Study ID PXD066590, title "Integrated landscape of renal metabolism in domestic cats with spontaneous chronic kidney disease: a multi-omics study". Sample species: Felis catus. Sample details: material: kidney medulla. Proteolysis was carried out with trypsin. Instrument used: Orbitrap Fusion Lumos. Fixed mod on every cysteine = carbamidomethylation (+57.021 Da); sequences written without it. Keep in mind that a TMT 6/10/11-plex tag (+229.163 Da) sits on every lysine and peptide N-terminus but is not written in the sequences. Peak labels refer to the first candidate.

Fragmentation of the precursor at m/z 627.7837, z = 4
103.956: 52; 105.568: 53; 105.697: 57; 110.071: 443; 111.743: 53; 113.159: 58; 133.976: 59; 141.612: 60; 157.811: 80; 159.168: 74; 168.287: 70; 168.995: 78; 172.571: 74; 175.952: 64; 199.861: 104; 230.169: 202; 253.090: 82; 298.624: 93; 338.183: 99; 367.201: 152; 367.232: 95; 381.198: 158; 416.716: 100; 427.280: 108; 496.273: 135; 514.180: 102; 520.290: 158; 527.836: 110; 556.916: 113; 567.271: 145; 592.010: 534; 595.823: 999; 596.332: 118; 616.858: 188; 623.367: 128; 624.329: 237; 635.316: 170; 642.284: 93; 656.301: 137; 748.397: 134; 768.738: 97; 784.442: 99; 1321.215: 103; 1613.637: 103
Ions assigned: immonium H = 110.071 | intact tag = 230.169 | b1+ = 367.232 | b4++ = 381.198 | b5++ = 416.716 | b2+ = 496.273 | y4-CH4SO+ = 520.290 | b7++ = 567.271 | a3+ = 596.332 | b3+ = 624.329 | y5-CH4SO+ = 635.316 | b13+++ = 642.284 | y6-CH4SO+ = 748.397
What it could be:
  HEQHAWDHCEHLDYVM(ox)R [90%]
Molecular formula: C105[13C]4H155N32[15N]O32S2; Backbone bonds with an ion: 7 of 16; Protein match: NADH dehydrogenase [ubiquinone] 1 beta subcomplex subunit 7 (NDUFB7, A0ABI8AS26); Protein positions: 82-98; Protein's organism: Felis catus; Observed mass: 2507.106 Da